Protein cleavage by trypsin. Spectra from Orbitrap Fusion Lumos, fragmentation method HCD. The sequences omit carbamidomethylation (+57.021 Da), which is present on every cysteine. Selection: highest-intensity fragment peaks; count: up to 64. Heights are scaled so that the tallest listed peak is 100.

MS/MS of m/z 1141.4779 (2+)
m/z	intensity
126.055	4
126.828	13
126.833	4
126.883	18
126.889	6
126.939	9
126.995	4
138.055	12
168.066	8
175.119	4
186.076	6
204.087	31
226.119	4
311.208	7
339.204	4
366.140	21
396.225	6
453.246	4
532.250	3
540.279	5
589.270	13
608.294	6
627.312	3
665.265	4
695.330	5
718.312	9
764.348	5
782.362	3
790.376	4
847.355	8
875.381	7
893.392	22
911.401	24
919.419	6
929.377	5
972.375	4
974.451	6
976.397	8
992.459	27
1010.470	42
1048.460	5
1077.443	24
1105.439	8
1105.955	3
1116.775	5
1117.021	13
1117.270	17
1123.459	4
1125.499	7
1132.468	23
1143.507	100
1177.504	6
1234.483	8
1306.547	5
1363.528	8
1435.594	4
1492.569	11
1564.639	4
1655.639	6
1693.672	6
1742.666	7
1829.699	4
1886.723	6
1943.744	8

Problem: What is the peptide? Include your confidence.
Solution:
1. AGPLGGSSYEEEEEEEGGGGGER - almost certain, 99%

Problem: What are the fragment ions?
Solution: y1 at 175.119 | y6 at 532.250 | y7 at 589.270 | y8 at 718.312 | y9 at 847.355 | y10 at 976.397 | y11 at 1105.439 | y12 at 1234.483 | y13 at 1363.528 | y14 at 1492.569 | y15 at 1655.639 | y16 at 1742.666 | y17 at 1829.699 | y18 at 1886.723 | y19 at 1943.744 | y19++ at 972.375 | y21++ at 1077.443 | y22++ at 1105.955 | b3 at 226.119 | b4 at 339.204 | b5 at 396.225 | b6 at 453.246 | b7 at 540.279 | b8 at 627.312 | b9 at 790.376 | b10 at 919.419 | b11 at 1048.460 | b12 at 1177.504 | b13 at 1306.547 | b14 at 1435.594 | b15 at 1564.639 | b16 at 1693.672 | a4 at 311.208 | prec-H2O++ at 1132.468